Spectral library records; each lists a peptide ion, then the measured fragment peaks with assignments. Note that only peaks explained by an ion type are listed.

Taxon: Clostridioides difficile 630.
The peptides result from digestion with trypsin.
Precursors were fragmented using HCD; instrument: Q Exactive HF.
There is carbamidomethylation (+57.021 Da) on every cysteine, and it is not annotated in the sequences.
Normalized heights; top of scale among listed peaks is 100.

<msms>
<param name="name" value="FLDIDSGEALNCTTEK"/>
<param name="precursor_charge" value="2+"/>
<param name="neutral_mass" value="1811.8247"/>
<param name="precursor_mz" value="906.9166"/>
<msms>
  <p Mz="102.06" ab="4" annotation="imm. E"/>
  <p Mz="120.08" ab="82" annotation="imm. F"/>
  <p Mz="129.10" ab="15" annotation="y1-H2O"/>
  <p Mz="130.09" ab="5" annotation="y1-NH3"/>
  <p Mz="147.11" ab="13" annotation="y1"/>
  <p Mz="201.12" ab="25" annotation="internal LD-CO"/>
  <p Mz="203.07" ab="3" annotation="internal DS"/>
  <p Mz="229.12" ab="17" annotation="internal LD"/>
  <p Mz="233.17" ab="74" annotation="a2"/>
  <p Mz="258.14" ab="3" annotation="y2-H2O"/>
  <p Mz="261.16" ab="44" annotation="b2"/>
  <p Mz="376.19" ab="100" annotation="b3"/>
  <p Mz="377.20" ab="6" annotation="y3"/>
  <p Mz="460.22" ab="4" annotation="y8-NH3²⁺"/>
  <p Mz="478.26" ab="7" annotation="y4"/>
  <p Mz="638.28" ab="16" annotation="y5"/>
  <p Mz="752.32" ab="28" annotation="y6"/>
  <p Mz="865.40" ab="20" annotation="y7"/>
  <p Mz="936.45" ab="30" annotation="y8"/>
  <p Mz="1047.48" ab="12" annotation="y9-H2O"/>
  <p Mz="1065.51" ab="13" annotation="y9"/>
  <p Mz="1122.51" ab="29" annotation="y10"/>
  <p Mz="1209.55" ab="37" annotation="y11"/>
  <p Mz="1324.57" ab="44" annotation="y12"/>
  <p Mz="1437.66" ab="12" annotation="y13"/>
  <p Mz="1552.69" ab="13" annotation="y14"/>
</msms>
</msms>
Chance of being right: 0.99

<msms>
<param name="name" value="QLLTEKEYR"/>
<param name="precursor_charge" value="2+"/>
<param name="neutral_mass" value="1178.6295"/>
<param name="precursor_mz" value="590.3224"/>
<msms>
  <p Mz="101.07" ab="3" annotation="a1"/>
  <p Mz="136.08" ab="13" annotation="imm. Y"/>
  <p Mz="158.09" ab="4" annotation="y1-NH3"/>
  <p Mz="175.12" ab="17" annotation="y1"/>
  <p Mz="187.15" ab="3" annotation="internal LT-CO"/>
  <p Mz="197.13" ab="43" annotation="internal LT-H2O"/>
  <p Mz="214.16" ab="49" annotation="a2"/>
  <p Mz="215.14" ab="3" annotation="internal LT"/>
  <p Mz="224.14" ab="34" annotation="b2-H2O"/>
  <p Mz="225.12" ab="6" annotation="b2-NH3"/>
  <p Mz="242.15" ab="20" annotation="b2"/>
  <p Mz="337.22" ab="5" annotation="b3-H2O"/>
  <p Mz="338.18" ab="61" annotation="y2"/>
  <p Mz="353.68" ab="3" annotation="y5-H2O²⁺"/>
  <p Mz="355.24" ab="9" annotation="b3"/>
  <p Mz="413.21" ab="13" annotation="y6²⁺"/>
  <p Mz="439.25" ab="5" annotation="b4-NH3"/>
  <p Mz="460.75" ab="3" annotation="y7-H2O²⁺"/>
  <p Mz="467.22" ab="18" annotation="y3"/>
  <p Mz="469.75" ab="15" annotation="y7²⁺"/>
  <p Mz="526.29" ab="5" annotation="y8²⁺"/>
  <p Mz="581.32" ab="59" annotation="precursor-H2O²⁺"/>
  <p Mz="581.81" ab="60" annotation="precursor-NH3²⁺"/>
  <p Mz="595.32" ab="36" annotation="y4"/>
  <p Mz="706.35" ab="3" annotation="y5-H2O"/>
  <p Mz="724.36" ab="33" annotation="y5"/>
  <p Mz="808.39" ab="4" annotation="y6-NH3"/>
  <p Mz="825.41" ab="98" annotation="y6"/>
  <p Mz="921.47" ab="5" annotation="y7-NH3"/>
  <p Mz="938.49" ab="100" annotation="y7"/>
  <p Mz="1051.57" ab="11" annotation="y8"/>
</msms>
</msms>
Chance of being right: 0.99

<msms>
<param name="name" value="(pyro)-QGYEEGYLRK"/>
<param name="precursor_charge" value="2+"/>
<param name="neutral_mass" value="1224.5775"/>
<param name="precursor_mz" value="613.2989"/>
<msms>
  <p Mz="102.06" ab="16" annotation="imm. E"/>
  <p Mz="129.10" ab="18" annotation="y1-H2O"/>
  <p Mz="130.09" ab="7" annotation="y1-NH3"/>
  <p Mz="136.08" ab="100" annotation="imm. Y"/>
  <p Mz="147.11" ab="10" annotation="y1"/>
  <p Mz="241.08" ab="5" annotation="internal EE-H2O"/>
  <p Mz="259.09" ab="6" annotation="internal EE"/>
  <p Mz="293.11" ab="23" annotation="internal YE"/>
  <p Mz="303.21" ab="8" annotation="y2"/>
  <p Mz="304.13" ab="20" annotation="a3"/>
  <p Mz="332.12" ab="14" annotation="b3"/>
  <p Mz="374.21" ab="6" annotation="y6-H2O²⁺"/>
  <p Mz="416.30" ab="10" annotation="y3"/>
  <p Mz="422.16" ab="3" annotation="internal YEE"/>
  <p Mz="433.17" ab="4" annotation="a4"/>
  <p Mz="438.73" ab="10" annotation="y7-H2O²⁺"/>
  <p Mz="461.17" ab="12" annotation="b4"/>
  <p Mz="579.36" ab="9" annotation="y4"/>
  <p Mz="604.29" ab="6" annotation="precursor-H2O²⁺"/>
  <p Mz="636.38" ab="62" annotation="y5"/>
  <p Mz="747.42" ab="6" annotation="y6-H2O"/>
  <p Mz="765.43" ab="34" annotation="y6"/>
  <p Mz="876.46" ab="11" annotation="y7-H2O"/>
  <p Mz="894.47" ab="13" annotation="y7"/>
</msms>
</msms>
Chance of being right: 0.99

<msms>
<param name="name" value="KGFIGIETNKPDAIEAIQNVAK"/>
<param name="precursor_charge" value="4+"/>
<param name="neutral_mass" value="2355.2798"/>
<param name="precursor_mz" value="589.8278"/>
<msms>
  <p Mz="102.06" ab="48" annotation="imm. E"/>
  <p Mz="120.08" ab="52" annotation="imm. F"/>
  <p Mz="129.10" ab="52" annotation="y1-H2O"/>
  <p Mz="130.09" ab="16" annotation="y1-NH3"/>
  <p Mz="147.11" ab="32" annotation="y1"/>
  <p Mz="186.12" ab="13" annotation="b2"/>
  <p Mz="213.09" ab="35" annotation="internal PD"/>
  <p Mz="218.15" ab="31" annotation="y2"/>
  <p Mz="242.15" ab="11" annotation="internal IQ"/>
  <p Mz="243.11" ab="19" annotation="internal QN"/>
  <p Mz="284.12" ab="52" annotation="internal PDA"/>
  <p Mz="317.22" ab="13" annotation="y3"/>
  <p Mz="333.19" ab="13" annotation="b3"/>
  <p Mz="336.71" ab="12" annotation="y6²⁺"/>
  <p Mz="342.18" ab="14" annotation="internal QNV"/>
  <p Mz="356.19" ab="8" annotation="internal IQN"/>
  <p Mz="397.21" ab="15" annotation="internal PDAI"/>
  <p Mz="412.22" ab="13" annotation="internal KPDA"/>
  <p Mz="418.28" ab="7" annotation="a4"/>
  <p Mz="431.26" ab="38" annotation="y4"/>
  <p Mz="446.28" ab="37" annotation="b4"/>
  <p Mz="485.29" ab="6" annotation="b5-H2O"/>
  <p Mz="503.30" ab="41" annotation="b5"/>
  <p Mz="542.30" ab="49" annotation="y5-NH3"/>
  <p Mz="559.32" ab="100" annotation="y5"/>
  <p Mz="616.38" ab="68" annotation="b6"/>
  <p Mz="650.85" ab="17" annotation="b12²⁺"/>
  <p Mz="672.40" ab="72" annotation="y6"/>
  <p Mz="677.86" ab="7" annotation="b13-NH3²⁺"/>
  <p Mz="686.37" ab="51" annotation="b13²⁺"/>
  <p Mz="734.40" ab="7" annotation="b14-NH3²⁺"/>
  <p Mz="742.91" ab="15" annotation="b14²⁺"/>
  <p Mz="743.44" ab="81" annotation="y7"/>
  <p Mz="745.43" ab="27" annotation="b7"/>
  <p Mz="807.43" ab="7" annotation="b15²⁺"/>
  <p Mz="807.93" ab="12" annotation="b15²⁺ iso1"/>
  <p Mz="842.95" ab="7" annotation="b16²⁺"/>
  <p Mz="846.47" ab="13" annotation="b8"/>
  <p Mz="854.47" ab="19" annotation="y8-H2O"/>
  <p Mz="855.46" ab="20" annotation="y8-NH3"/>
  <p Mz="872.49" ab="55" annotation="y8"/>
  <p Mz="960.52" ab="27" annotation="b9"/>
  <p Mz="1088.61" ab="20" annotation="b10"/>
</msms>
</msms>
Chance of being right: 0.99

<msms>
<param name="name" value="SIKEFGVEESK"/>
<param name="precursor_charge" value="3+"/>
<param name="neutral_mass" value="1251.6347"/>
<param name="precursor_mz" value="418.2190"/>
<msms>
  <p Mz="102.06" ab="11" annotation="imm. E"/>
  <p Mz="120.08" ab="33" annotation="imm. F"/>
  <p Mz="129.10" ab="100" annotation="y1-H2O"/>
  <p Mz="130.09" ab="30" annotation="y1-NH3"/>
  <p Mz="147.11" ab="37" annotation="y1"/>
  <p Mz="157.10" ab="4" annotation="internal GV"/>
  <p Mz="173.13" ab="82" annotation="a2"/>
  <p Mz="183.11" ab="12" annotation="b2-H2O"/>
  <p Mz="201.12" ab="12" annotation="b2"/>
  <p Mz="205.10" ab="4" annotation="internal FG"/>
  <p Mz="216.13" ab="12" annotation="y2-H2O"/>
  <p Mz="234.14" ab="72" annotation="y2"/>
  <p Mz="240.14" ab="10" annotation="internal KE-H2O"/>
  <p Mz="258.15" ab="4" annotation="internal KE"/>
  <p Mz="334.14" ab="3" annotation="internal EFG"/>
  <p Mz="345.18" ab="22" annotation="y3-H2O"/>
  <p Mz="363.19" ab="9" annotation="y3"/>
  <p Mz="440.25" ab="5" annotation="b4-H2O"/>
  <p Mz="458.26" ab="5" annotation="b4"/>
  <p Mz="462.24" ab="19" annotation="internal KEFG"/>
  <p Mz="474.22" ab="33" annotation="y4-H2O"/>
  <p Mz="492.23" ab="46" annotation="y4"/>
  <p Mz="526.76" ab="4" annotation="y9²⁺"/>
  <p Mz="591.30" ab="14" annotation="y5"/>
  <p Mz="644.34" ab="4" annotation="b6-H2O"/>
  <p Mz="648.33" ab="14" annotation="y6"/>
  <p Mz="662.35" ab="21" annotation="b6"/>
  <p Mz="795.39" ab="12" annotation="y7"/>
  <p Mz="924.43" ab="12" annotation="y8"/>
</msms>
</msms>
Chance of being right: 0.99